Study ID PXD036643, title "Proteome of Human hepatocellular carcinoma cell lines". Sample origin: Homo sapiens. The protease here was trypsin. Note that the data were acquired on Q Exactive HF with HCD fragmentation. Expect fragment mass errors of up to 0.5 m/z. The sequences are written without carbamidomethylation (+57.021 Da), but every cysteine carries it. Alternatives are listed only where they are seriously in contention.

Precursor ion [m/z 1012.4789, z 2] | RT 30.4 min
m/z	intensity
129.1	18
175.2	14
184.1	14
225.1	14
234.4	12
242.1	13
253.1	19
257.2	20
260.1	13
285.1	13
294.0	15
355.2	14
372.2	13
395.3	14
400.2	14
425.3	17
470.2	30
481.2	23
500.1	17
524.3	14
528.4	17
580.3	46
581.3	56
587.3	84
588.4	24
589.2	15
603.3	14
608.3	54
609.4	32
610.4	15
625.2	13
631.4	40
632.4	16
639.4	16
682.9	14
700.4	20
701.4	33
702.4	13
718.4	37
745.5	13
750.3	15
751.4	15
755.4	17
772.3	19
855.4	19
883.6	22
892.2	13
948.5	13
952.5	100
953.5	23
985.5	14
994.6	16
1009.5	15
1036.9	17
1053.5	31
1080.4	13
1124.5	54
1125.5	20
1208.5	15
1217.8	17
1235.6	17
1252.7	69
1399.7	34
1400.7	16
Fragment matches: 175.2 (y1); 242.1 (b2-H2O); 260.1 (b2); 355.2 (b3-H2O); 425.3 (y3); 470.2 (b4-H2O); 524.3 (y4); 581.3 (y5); 608.3 (b5-NH3); 625.2 (b5); 700.4 (y12++ or y6-H2O); 701.4 (y6-NH3); 702.4 (y6-NH3 isotope); 718.4 (y6); 755.4 (b6-NH3); 772.3 (b6); 855.4 (y7); 948.5 (y16++); 952.5 (y8); 953.5 (y8 isotope); 1053.5 (y9); 1124.5 (y10); 1125.5 (y10 isotope); 1235.6 (y11-NH3); 1252.7 (y11); 1399.7 (y12); 1400.7 (y12 isotope)
First choice: QMLDHFQATPHHGVYSR (prob. 99%)
PTMs: none | Calculated mass: 2022.9483 Da | Precursor mass error: -2.5 ppm | Intensity explained: 52% | Backbone bonds with an ion: 13 of 16 | Order taken from the database: L3-H5, Y15-S16